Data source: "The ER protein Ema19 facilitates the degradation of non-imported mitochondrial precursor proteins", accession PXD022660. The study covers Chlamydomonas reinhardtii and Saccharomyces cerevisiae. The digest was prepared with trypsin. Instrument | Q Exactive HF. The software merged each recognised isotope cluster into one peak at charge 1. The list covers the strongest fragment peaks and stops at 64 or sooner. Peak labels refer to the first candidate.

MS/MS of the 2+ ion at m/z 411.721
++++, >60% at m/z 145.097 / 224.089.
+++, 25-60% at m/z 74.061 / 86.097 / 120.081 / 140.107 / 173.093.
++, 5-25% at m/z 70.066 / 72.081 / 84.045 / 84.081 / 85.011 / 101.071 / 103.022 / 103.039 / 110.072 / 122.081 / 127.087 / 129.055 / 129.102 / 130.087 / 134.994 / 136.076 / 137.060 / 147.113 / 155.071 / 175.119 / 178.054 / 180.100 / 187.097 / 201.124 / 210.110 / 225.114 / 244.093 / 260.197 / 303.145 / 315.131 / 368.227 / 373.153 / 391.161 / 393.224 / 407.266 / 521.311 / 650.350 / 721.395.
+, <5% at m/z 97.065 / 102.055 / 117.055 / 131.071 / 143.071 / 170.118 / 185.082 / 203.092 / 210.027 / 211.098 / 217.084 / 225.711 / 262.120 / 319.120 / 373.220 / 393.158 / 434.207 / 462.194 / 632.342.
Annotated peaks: y1 (147.113), y2 (260.197), y3 (407.266), y4 (521.311), y5 (650.350), y6 (721.395), b2 (173.093), y1-18 (129.102), y1-17 (130.087), y5-18 (632.342), a1 (74.061), a2 (145.097), int AEN (315.131), int ENF-18 (373.153), int ENF (391.161), immonium E-18 (84.045), immonium K-17 (84.081), immonium L/I (86.097), immonium E (102.055), immonium F (120.081)
Potential peptides:
1) TAENFLK [almost certain, 99%]
Modified residues: none
Molecular formula: C37H59N9O12
Calculated monoisotopic mass: 821.4283 Da
Share of listed intensity explained: 45%